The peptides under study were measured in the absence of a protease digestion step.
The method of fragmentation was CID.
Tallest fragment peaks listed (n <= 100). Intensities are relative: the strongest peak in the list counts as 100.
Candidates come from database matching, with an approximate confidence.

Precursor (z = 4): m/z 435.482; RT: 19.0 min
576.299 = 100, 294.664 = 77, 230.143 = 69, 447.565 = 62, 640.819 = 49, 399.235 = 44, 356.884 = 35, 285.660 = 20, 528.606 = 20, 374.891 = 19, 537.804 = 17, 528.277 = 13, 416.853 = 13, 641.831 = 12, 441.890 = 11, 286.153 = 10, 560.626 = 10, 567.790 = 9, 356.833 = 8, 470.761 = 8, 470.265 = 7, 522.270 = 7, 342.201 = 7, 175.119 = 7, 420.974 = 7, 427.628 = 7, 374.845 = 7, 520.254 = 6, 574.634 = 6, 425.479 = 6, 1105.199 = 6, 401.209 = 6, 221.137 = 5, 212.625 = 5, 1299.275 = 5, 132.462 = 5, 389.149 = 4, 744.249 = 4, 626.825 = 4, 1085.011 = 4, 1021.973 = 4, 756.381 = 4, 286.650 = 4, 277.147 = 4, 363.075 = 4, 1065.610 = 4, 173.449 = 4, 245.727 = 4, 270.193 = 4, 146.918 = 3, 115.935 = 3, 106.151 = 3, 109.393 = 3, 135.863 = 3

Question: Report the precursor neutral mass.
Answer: In daltons, 1737.899, from (m/z − 1.00728) × 4.

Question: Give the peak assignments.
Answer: b9++ (576.299), y4++ (294.664), y3++ (230.143), y10+++ (447.565), b10++ (640.819), b3 (399.235), y4-H2O++ (285.660), y12+++ (528.277), y4-NH3++ (286.153), b9-NH3++ (567.790), b7++ (470.265), b12+++ (522.270), b5++ (342.201), y1 (175.119), y8-NH3++ (520.254), b2 (270.193)

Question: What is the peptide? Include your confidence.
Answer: RLEQRQQPDEQRR
Match probability: 99%

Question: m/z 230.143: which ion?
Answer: The identity of the m/z 230.143 peak is y3++: the last 3 residues (QRR), charge 2+.